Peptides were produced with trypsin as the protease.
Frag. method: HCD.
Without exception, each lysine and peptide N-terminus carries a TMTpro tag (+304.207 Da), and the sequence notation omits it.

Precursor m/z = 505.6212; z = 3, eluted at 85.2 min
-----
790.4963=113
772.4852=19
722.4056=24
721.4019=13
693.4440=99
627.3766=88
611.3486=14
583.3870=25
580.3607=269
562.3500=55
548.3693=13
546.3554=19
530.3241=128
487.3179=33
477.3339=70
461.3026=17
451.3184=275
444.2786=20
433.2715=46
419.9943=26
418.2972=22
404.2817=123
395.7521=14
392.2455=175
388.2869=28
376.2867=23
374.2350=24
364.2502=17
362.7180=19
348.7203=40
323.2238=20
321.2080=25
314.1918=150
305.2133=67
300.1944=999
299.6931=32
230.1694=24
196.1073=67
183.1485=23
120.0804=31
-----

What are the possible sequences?
VGS(+79.97)PPLEK (99%)

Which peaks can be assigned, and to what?
451.3184 y1
580.3607 y2
693.4440 y3
790.4963 y4
395.7521 y4++
444.2786 y5++
404.2817 b1
461.3026 b2
562.3500 y2-H2O
772.4852 y4-H2O
530.3241 b3-H3PO4
627.3766 b4-H3PO4
376.2867 a1
305.2133 intact tag

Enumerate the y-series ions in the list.
y1, y2, y3, y4 and y5.

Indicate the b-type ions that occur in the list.
b1 and b2.

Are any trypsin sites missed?
No, none.